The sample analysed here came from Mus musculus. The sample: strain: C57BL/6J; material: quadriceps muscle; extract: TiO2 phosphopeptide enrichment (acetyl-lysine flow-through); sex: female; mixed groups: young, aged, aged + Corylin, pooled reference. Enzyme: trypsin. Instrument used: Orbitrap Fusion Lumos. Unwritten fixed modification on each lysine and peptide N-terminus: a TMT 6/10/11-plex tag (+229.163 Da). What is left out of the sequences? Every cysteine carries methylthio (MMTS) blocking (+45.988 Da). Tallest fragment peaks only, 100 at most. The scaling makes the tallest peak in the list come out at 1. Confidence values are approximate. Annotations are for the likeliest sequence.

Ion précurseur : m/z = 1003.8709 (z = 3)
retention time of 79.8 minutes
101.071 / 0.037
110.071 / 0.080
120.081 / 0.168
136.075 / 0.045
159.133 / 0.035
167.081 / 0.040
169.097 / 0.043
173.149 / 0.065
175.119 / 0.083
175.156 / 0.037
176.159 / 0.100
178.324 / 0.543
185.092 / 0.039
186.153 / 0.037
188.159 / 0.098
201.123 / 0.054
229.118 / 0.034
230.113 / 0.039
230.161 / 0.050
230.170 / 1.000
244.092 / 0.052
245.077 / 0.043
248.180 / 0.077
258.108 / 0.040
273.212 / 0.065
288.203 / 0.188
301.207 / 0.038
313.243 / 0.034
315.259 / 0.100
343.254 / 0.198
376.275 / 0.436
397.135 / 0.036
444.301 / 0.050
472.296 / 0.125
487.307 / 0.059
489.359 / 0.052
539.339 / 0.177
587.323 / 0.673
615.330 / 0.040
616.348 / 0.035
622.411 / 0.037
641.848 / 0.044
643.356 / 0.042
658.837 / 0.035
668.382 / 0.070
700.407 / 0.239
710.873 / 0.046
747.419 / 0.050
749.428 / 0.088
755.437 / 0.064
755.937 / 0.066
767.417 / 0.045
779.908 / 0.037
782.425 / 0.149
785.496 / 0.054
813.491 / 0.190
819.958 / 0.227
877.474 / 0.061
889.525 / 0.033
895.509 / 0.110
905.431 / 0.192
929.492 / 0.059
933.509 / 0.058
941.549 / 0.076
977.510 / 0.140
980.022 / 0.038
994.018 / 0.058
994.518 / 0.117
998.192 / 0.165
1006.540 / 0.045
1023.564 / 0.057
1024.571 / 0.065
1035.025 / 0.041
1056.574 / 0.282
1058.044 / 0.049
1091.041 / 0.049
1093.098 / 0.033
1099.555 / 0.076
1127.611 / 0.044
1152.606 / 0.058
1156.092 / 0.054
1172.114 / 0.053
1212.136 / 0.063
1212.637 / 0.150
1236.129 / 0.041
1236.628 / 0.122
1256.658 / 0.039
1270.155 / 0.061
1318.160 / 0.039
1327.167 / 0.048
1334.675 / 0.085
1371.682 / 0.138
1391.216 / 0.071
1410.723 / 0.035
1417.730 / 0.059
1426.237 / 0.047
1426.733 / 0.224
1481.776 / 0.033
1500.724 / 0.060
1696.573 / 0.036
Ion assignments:
m/z 376.275: y1
m/z 539.339: y2
m/z 668.382: y3
m/z 782.425: y4
m/z 895.509: y5
m/z 1023.564: y6
m/z 1152.606: y7
m/z 755.437: y8++
m/z 819.958: y9++
m/z 877.474: y10++
m/z 977.510: y12++
m/z 1035.025: y13++
m/z 1212.136: y16++
m/z 343.254: b1
m/z 472.296: b2
m/z 587.323: b3
m/z 700.407: b4
m/z 813.491: b5
m/z 941.549: b6
m/z 1056.574: b7
m/z 1127.611: b8
m/z 1256.658: b9
m/z 1371.682: b10
m/z 1500.724: b11
m/z 929.492: b12++
m/z 994.018: b13++
m/z 1058.044: b14++
m/z 1236.129: b17++
m/z 1006.540: y6-NH3
m/z 315.259: a1
m/z 444.301: a2
m/z 785.496: a5
m/z 998.192: p-NH3+++
m/z 201.123: int. DL-CO
m/z 229.118: int. DL
m/z 230.113: int. EQ-CO
m/z 244.092: int. QD
m/z 245.077: int. ED
m/z 258.108: int. EQ
m/z 487.307: int. EK
m/z 616.348: int. EKE
m/z 101.071: immonium Q
m/z 136.075: immonium Y
m/z 230.170: tag ion
m/z 755.937: y8++ M+1
m/z 994.518: b13++ M+1
m/z 1024.571: y6 M+1
m/z 1212.637: y16++ M+1
Candidate: LEDLLQDAQ(+0.98)DEKEQLNEYK 0.99
Modifications: deamidation on Q9 | Formula: C123[13C]12H216N27[15N]3O46 | Monoisotopic mass: 3008.5799 Da | Precursor mass error: +3.7 ppm | Explained intensity: 62% | Bonds covered: 18 of 18 | Species: Mus musculus | Precursor neutral mass: 3008.591 Da